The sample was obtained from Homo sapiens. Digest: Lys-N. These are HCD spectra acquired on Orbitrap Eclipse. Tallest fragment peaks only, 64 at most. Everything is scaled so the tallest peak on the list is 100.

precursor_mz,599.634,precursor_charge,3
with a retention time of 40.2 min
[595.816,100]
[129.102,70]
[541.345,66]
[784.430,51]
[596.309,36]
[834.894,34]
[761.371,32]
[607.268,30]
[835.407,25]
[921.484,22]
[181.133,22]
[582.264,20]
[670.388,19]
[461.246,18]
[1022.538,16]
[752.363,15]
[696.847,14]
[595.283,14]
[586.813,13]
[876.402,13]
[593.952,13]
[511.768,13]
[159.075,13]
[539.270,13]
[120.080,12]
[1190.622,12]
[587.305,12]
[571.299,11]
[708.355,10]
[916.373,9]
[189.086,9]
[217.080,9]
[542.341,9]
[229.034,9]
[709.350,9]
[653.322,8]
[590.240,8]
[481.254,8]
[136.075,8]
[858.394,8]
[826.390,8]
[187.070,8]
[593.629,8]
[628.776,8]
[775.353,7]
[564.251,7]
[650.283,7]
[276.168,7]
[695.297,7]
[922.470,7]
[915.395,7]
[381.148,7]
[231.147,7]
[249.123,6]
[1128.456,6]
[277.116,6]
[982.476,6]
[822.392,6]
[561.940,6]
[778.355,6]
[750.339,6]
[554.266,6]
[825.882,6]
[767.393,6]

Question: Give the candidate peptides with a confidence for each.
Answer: KFESDPATHNEPGVRL
Confidence: 99%
Close rivals: none

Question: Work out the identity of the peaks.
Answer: Imm-F = 120.080, int(ES-CO) = 189.086, int(ES) = 217.080, int(FE-CO) = 249.123, b2 = 276.168, int(FE) = 277.116, int(HNE) = 381.148, y8^2+ = 461.246, y9^2+ = 511.768, y5 = 541.345, b10^2+ = 564.251, y11-H2O^2+ = 586.813, y11-NH3^2+ = 587.305, b5-NH3 = 590.240, prec-H2O^3+ = 593.629, prec-NH3^3+ = 593.952, y11^2+ = 595.816, b5 = 607.268, b11^2+ = 628.776, int(PATHNE) = 650.283, y12^2+ = 653.322, y6 = 670.388, y13^2+ = 696.847, y14-H2O^2+ = 752.363, y14^2+ = 761.371, y7-NH3 = 767.393, b7 = 775.353, y7 = 784.430, y15-H2O^2+ = 825.882, y15-NH3^2+ = 826.390, y15^2+ = 834.894, b8-H2O = 858.394, b8 = 876.402, y8 = 921.484, y9 = 1022.538, y11 = 1190.622

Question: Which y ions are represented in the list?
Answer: y5, y6, y7, y8, y9, y11, y12, y13, y14 and y15.